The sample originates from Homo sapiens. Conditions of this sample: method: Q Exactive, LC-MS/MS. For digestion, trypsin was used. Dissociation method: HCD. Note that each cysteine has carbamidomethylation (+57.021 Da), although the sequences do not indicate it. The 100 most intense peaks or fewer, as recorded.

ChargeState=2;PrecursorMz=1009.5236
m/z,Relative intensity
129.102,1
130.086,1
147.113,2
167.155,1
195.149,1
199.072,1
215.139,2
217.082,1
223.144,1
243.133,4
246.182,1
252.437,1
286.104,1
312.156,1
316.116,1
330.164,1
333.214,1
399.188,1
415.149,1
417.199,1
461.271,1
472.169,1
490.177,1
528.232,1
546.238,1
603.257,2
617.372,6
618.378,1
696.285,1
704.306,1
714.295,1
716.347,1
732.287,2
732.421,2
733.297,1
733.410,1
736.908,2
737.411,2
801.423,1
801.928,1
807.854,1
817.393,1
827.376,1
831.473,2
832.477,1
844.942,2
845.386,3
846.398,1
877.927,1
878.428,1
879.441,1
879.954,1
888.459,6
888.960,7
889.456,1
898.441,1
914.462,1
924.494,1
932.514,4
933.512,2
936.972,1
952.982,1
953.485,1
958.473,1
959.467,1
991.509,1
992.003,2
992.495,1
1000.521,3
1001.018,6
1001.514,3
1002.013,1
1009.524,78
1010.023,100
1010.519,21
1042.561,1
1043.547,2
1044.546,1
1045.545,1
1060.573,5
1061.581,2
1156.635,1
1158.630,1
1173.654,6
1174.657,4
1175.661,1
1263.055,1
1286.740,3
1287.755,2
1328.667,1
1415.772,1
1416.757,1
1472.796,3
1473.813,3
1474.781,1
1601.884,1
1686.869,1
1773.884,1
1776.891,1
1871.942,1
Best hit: LESSEGEIIQTVDRQSVK [99%]
Molecular formula: C84H144N24O33; Cleavages seen: 16 of 17; From protein: Protein SCAF11 (SCAF11, Q99590); Protein's organism: Homo sapiens
Peaks accounted for: 129.102 -> y1-H2O, 130.086 -> y1-NH3, 147.113 -> y1, 199.072 -> ES-H2O internal, 215.139 -> a2, 217.082 -> ES internal, 243.133 -> b2, 246.182 -> y2, 312.156 -> b3-H2O, 316.116 -> EGE internal, 330.164 -> b3, 333.214 -> y3, 399.188 -> b4-H2O, 417.199 -> b4, 461.271 -> y4, 528.232 -> b5-H2O, 546.238 -> b5, 603.257 -> b6, 617.372 -> y5, 618.378 -> y5 isotope, 714.295 -> b7-H2O, 736.908 -> y13^2, 737.411 -> y13^2 isotope, 801.423 -> y14^2, 801.928 -> y14^2 isotope, 817.393 -> a8, 827.376 -> b8-H2O, 831.473 -> y7, 832.477 -> y7 isotope, 844.942 -> y15^2, 845.386 -> b8, 877.927 -> b16-H2O^2, 878.428 -> b16-H2O^2 isotope, 879.954 -> y16-NH3^2, 888.459 -> y16^2, 888.960 -> y16^2 isotope, 889.456 -> y16^2 2nd isotope, 932.514 -> y8, 933.512 -> y8 isotope, 952.982 -> y17^2, 953.485 -> y17^2 isotope, 958.473 -> b9, 959.467 -> b9 isotope, 1000.521 -> parent-H2O^2, 1001.018 -> parent-NH3^2, 1001.514 -> parent-NH3^2 isotope, 1002.013 -> parent-NH3^2 2nd isotope, 1009.524 -> parent^2, 1010.023 -> parent^2 isotope, 1010.519 -> parent^2 2nd isotope, 1042.561 -> y9-H2O, 1043.547 -> y9-NH3, 1044.546 -> y9-NH3 isotope, 1045.545 -> y9-NH3 2nd isotope, 1060.573 -> y9, 1061.581 -> y9 isotope, 1156.635 -> y10-NH3, 1173.654 -> y10, 1174.657 -> y10 isotope, 1175.661 -> y10 2nd isotope, 1286.740 -> y11, 1415.772 -> y12, 1472.796 -> y13, 1871.942 -> b17